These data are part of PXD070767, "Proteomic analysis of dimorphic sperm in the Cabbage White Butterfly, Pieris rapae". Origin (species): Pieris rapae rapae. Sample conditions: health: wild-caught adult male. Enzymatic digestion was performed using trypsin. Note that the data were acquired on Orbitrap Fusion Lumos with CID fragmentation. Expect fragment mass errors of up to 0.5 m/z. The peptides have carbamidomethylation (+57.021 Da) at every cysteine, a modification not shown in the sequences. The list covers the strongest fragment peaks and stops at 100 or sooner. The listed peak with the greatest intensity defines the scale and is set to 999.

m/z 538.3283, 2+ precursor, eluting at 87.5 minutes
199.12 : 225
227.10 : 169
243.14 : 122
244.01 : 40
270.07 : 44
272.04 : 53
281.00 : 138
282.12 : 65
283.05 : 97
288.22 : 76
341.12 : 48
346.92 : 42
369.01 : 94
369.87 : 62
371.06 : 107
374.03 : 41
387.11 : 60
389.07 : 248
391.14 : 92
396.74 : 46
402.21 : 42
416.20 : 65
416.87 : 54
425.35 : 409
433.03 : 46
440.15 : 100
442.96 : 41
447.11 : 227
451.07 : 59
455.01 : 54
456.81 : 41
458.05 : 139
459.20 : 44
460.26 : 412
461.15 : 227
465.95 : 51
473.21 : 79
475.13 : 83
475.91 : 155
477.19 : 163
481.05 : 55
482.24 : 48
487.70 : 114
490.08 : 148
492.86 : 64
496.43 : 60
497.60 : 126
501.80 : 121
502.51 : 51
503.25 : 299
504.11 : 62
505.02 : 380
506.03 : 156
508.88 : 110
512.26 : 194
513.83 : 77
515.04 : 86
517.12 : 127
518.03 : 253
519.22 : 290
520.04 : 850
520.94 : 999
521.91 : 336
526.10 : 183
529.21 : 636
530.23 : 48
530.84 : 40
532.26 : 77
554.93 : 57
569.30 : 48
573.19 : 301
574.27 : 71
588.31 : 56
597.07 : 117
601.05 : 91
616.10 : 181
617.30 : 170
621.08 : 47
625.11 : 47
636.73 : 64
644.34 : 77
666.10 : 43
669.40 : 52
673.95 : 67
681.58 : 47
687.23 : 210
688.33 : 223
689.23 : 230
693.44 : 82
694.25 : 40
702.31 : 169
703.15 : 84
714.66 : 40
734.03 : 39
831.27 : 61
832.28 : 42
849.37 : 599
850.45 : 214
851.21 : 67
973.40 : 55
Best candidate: LLFEIATLR
Estimated confidence: 0.99
Alternatives: n/a
Precursor mass error: -1.6 ppm; Share of listed intensity explained: 33%; Bond coverage: 6 of 8; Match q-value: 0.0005; Stretches of unproven order: L8-R9
Interpreted peaks: 288.22 [y2], 389.07 [y3], 460.26 [y4], 573.19 [y5], 702.31 [y6], 849.37 [y7], 425.35 [y7++], 227.10 [b2], 374.03 [b3], 503.25 [b4], 616.10 [b5], 687.23 [b6], 270.07 [y2-H2O], 371.06 [y3-H2O], 831.27 [y7-H2O], 669.40 [b6-H2O], 199.12 [a2], 529.21 [parent-H2O++], 504.11 [b4 iso1], 574.27 [y5 iso1], 703.15 [y6 iso1], 850.45 [y7 iso1]